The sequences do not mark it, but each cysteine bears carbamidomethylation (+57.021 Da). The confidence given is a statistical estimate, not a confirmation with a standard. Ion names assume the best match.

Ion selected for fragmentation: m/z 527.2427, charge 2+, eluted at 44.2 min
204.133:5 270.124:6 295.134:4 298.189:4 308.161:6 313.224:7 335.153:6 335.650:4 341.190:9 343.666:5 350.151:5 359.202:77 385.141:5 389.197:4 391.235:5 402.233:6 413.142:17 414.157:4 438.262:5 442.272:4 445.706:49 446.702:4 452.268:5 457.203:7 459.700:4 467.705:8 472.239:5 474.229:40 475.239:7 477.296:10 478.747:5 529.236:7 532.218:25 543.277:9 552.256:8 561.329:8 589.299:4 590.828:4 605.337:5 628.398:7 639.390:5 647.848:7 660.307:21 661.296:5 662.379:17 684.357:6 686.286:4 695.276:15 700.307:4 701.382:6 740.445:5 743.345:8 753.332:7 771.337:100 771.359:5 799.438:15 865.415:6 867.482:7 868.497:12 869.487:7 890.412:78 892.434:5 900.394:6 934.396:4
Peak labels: 359.202 [y3 +PSR], 474.229 [y4 +D], 660.307 [y5 +W], 743.345 [y6 +T[Dehydrated]], 890.412 [y7 +F], 445.706 [y7++], 695.276 [b5], 341.190 [y3-H2O], 457.203 [y4-NH3], 532.218 [internal FT[Dehydrated]WD]
Hits: {"YFT[Dehydrated]WDPSR": "90%"}
Modifications: dehydration on T3 | Formula: C51H64N12O13 | Error: -0.7 ppm | Intensity explained: 43% | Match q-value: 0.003 | Source protein: Neutral alpha-glucosidase AB (GANAB, Q14697) | Position in protein: 438-445 | Protein's organism: Homo sapiens | Observed mass: 1052.471 Da

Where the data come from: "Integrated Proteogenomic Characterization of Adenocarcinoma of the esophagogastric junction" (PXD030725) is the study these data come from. Organism(s): Homo sapiens. Recorded for this sample: material: esophagogastric junction tissue. The digestion used trypsin. Spectra were acquired on autoflex.